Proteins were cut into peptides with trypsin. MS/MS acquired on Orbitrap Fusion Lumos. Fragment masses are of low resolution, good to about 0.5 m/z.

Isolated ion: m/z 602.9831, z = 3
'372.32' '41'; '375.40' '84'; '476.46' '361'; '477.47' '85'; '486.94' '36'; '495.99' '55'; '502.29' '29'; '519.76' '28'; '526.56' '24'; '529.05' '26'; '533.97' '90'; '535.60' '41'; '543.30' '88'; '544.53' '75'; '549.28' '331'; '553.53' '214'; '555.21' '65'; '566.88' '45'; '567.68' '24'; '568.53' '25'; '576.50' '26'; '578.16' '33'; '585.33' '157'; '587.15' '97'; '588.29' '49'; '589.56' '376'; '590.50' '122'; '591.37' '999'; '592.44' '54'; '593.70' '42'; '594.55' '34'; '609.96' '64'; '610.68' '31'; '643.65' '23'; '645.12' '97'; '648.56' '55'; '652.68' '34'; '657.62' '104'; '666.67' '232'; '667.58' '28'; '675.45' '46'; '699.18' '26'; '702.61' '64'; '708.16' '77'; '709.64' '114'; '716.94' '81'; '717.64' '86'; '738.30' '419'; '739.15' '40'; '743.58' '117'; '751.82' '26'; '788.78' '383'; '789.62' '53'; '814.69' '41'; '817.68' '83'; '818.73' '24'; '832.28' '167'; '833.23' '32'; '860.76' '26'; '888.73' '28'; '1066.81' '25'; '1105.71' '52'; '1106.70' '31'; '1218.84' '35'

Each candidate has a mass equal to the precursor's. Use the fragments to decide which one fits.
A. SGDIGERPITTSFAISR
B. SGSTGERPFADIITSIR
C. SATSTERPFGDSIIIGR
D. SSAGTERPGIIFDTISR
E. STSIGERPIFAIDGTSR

B
In terms of matched b and y ions, the counts are 6 for A, 21 for B, 3 for C, 9 for D and 5 for E.

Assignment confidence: secure
Assignments: b5-H2O at 372.32; y3 at 375.40; y4 at 476.46; y4 M+1 at 477.47; b10++ at 495.99; y15-H2O+++ at 549.28; b11++ at 553.53; y5 at 589.56; y5 M+1 at 590.50; b12++ at 609.96; y11++ at 645.12; b13-H2O++ or b7-H2O at 657.62; b13++ at 666.67; b7 at 675.45; y6 at 702.61; y12++ at 709.64; b14++ at 716.94; y13++ at 738.30; y14++ at 788.78; y7 at 817.68; y7 M+1 at 818.73; y15++ at 832.28; y16++ at 860.76; y8 at 888.73; b11 at 1105.71; b11 M+1 at 1106.70; b12 at 1218.84